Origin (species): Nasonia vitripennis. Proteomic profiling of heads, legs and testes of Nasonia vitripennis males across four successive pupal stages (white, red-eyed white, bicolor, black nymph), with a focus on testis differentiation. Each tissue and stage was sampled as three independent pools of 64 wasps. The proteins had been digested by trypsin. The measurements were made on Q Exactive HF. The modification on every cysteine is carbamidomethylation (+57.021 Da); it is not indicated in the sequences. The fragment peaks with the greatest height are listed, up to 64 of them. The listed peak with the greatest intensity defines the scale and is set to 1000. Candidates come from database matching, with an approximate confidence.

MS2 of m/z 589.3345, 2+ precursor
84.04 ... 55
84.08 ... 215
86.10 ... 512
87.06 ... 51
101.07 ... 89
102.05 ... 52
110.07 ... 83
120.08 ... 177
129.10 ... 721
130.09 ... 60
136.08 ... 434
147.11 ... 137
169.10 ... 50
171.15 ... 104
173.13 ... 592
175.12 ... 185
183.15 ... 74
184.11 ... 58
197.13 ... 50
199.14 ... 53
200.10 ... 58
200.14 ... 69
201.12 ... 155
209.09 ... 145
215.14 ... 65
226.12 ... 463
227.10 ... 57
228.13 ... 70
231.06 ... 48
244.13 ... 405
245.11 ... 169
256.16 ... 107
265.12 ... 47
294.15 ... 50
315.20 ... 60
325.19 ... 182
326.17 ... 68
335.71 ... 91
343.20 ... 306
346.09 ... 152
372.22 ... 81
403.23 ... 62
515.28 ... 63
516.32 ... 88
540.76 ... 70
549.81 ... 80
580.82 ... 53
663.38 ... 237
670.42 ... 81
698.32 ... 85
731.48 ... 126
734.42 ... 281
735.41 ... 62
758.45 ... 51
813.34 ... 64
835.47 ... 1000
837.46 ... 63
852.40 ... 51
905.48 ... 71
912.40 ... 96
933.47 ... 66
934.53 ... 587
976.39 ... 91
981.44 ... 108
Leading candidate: DKVTAFIVER (prob. 0.99)
Bond coverage: 7 of 9; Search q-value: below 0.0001; Protein match: Very long-chain specific acyl-CoA dehydrogenase, mitochondrial (A0A7M7G2G8); Location: 257-266; Protein's organism: Nasonia vitripennis
Fragment assignments: 84.04 [imm(E-H2O)], 84.08 [imm(K-NH3)], 86.10 [imm(L/I)], 102.05 [imm(E)], 120.08 [imm(F)], 173.13 [int VT-CO], 175.12 [y1+], 201.12 [int VT], 226.12 [b2-H2O+], 227.10 [b2-NH3+], 244.13 [b2+], 315.20 [a3+], 325.19 [b3-H2O+], 326.17 [b3-NH3+], 343.20 [b3+], 403.23 [y3+], 515.28 [b5+], 516.32 [y4+], 580.82 [p-NH3++], 663.38 [y5+], 734.42 [y6+], 835.47 [y7+], 934.53 [y8+]